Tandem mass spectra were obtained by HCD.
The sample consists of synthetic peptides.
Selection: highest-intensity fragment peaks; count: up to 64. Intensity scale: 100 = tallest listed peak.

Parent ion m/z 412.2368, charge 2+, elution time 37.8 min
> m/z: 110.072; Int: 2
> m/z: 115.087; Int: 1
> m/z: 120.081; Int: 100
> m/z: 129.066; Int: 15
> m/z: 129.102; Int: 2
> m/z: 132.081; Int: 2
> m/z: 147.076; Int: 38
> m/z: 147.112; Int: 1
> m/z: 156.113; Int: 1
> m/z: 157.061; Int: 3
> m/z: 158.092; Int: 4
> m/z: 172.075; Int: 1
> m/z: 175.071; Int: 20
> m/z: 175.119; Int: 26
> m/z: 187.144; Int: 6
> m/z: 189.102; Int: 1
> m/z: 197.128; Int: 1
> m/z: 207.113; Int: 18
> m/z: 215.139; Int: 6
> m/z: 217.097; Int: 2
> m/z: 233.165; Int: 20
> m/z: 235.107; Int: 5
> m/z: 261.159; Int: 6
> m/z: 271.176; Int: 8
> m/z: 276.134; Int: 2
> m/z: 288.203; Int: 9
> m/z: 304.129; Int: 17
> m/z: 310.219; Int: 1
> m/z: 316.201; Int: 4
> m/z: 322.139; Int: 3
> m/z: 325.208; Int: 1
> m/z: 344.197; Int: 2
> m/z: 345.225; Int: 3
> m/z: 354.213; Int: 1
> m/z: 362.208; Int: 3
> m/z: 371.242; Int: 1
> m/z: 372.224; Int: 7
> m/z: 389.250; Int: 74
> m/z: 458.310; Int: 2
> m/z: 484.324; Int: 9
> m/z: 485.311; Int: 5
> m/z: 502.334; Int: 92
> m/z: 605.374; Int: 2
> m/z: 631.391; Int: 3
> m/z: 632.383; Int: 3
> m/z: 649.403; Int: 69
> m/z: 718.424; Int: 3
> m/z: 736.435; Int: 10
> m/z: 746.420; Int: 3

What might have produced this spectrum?
SSFLTLR (very strong)

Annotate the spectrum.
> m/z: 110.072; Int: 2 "none"
> m/z: 115.087; Int: 1 "none"
> m/z: 120.081; Int: 100 "imm. F"
> m/z: 129.066; Int: 15 "none"
> m/z: 129.102; Int: 2 "none"
> m/z: 132.081; Int: 2 "none"
> m/z: 147.076; Int: 38 "a2"
> m/z: 147.112; Int: 1 "none"
> m/z: 156.113; Int: 1 "none"
> m/z: 157.061; Int: 3 "b2-H2O"
> m/z: 158.092; Int: 4 "y1-NH3"
> m/z: 172.075; Int: 1 "none"
> m/z: 175.071; Int: 20 "b2"
> m/z: 175.119; Int: 26 "y1"
> m/z: 187.144; Int: 6 "LT-CO internal"
> m/z: 189.102; Int: 1 "none"
> m/z: 197.128; Int: 1 "LT-H2O internal"
> m/z: 207.113; Int: 18 "SF-CO internal"
> m/z: 215.139; Int: 6 "LT internal"
> m/z: 217.097; Int: 2 "SF-H2O internal"
> m/z: 233.165; Int: 20 "FL-CO internal"
> m/z: 235.107; Int: 5 "SF internal"
> m/z: 261.159; Int: 6 "FL internal"
> m/z: 271.176; Int: 8 "y2-NH3"
> m/z: 276.134; Int: 2 "none"
> m/z: 288.203; Int: 9 "y2"
> m/z: 304.129; Int: 17 "b3-H2O"
> m/z: 310.219; Int: 1 "none"
> m/z: 316.201; Int: 4 "y5-H2O++"
> m/z: 322.139; Int: 3 "b3"
> m/z: 325.208; Int: 1 "y5++"
> m/z: 344.197; Int: 2 "FLT-H2O internal"
> m/z: 345.225; Int: 3 "none"
> m/z: 354.213; Int: 1 "none"
> m/z: 362.208; Int: 3 "FLT internal"
> m/z: 371.242; Int: 1 "y3-H2O"
> m/z: 372.224; Int: 7 "y3-NH3"
> m/z: 389.250; Int: 74 "y3"
> m/z: 458.310; Int: 2 "none"
> m/z: 484.324; Int: 9 "y4-H2O"
> m/z: 485.311; Int: 5 "y4-NH3"
> m/z: 502.334; Int: 92 "y4"
> m/z: 605.374; Int: 2 "none"
> m/z: 631.391; Int: 3 "y5-H2O"
> m/z: 632.383; Int: 3 "y5-NH3"
> m/z: 649.403; Int: 69 "y5"
> m/z: 718.424; Int: 3 "y6-H2O"
> m/z: 736.435; Int: 10 "y6"
> m/z: 746.420; Int: 3 "none"

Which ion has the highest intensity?
What appears at m/z 120.081 is imm. F, namely the immonium ion of phenylalanine.

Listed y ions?
y1, y2, y3, y4, y5 and y6.

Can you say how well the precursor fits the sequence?
Compared with the calculated m/z (412.2373), the error amounts to -1.1 ppm.